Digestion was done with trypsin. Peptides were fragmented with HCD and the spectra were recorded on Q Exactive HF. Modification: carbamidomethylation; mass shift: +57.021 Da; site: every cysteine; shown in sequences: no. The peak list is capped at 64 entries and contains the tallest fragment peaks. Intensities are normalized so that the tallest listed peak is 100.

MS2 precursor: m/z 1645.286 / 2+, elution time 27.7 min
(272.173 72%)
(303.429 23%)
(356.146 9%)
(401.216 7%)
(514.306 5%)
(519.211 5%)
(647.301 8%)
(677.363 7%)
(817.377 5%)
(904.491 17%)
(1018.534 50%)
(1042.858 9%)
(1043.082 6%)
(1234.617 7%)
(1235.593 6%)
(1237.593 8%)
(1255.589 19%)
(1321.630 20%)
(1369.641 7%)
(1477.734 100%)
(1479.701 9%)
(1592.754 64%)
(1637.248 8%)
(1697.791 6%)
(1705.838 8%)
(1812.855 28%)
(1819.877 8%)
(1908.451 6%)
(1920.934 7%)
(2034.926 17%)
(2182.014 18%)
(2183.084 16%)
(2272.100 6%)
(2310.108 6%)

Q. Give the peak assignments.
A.
- y(2) +PR, 272.173
- y(3) +E, 401.216
- y(4) +I, 514.306
- y(5) +Y, 677.363
- y(8) +GGL, 904.491
- y(9) +N, 1018.534
- y(11) +TD, 1234.617
- y(12) +S, 1321.630
- y(14) +GV, 1477.734
- y(15) +N[Deamidated], 1592.754
- y(16) +I, 1705.838
- y(17) +N, 1819.877
- y(18) +T, 1920.934
- y(20) +FN, 2182.014
- y(21) +K, 2310.108
- b(7), 817.377
- b(10) +YKF, 1255.589
- b(11) +N, 1369.641
- b(14) +TNI, 1697.791
- b(15) +N[Deamidated], 1812.855
- b(10)-H2O, 1237.593
- int(PEE), 356.146
- int(PEEY), 519.211
- int(PEEYK), 647.301

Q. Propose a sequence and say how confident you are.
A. IFNSPEEYKFNTNIN[Deamidated]GVSTDNGGLYIEPR - 99%

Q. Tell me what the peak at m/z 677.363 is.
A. mz=677.363; ion=y(5); description=the last 5 residues (YIEPR), charge 1+

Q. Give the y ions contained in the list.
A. y2, y3, y4, y5, y8, y9, y11, y12, y14, y15, y16, y17, y18, y20 and y21.

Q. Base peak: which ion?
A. The peak at m/z 1477.734 belongs to y(14), i.e. the last 14 residues (GVSTDNGGLYIEPR), charge 1+.

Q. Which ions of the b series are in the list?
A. b7, b10, b11, b14 and b15.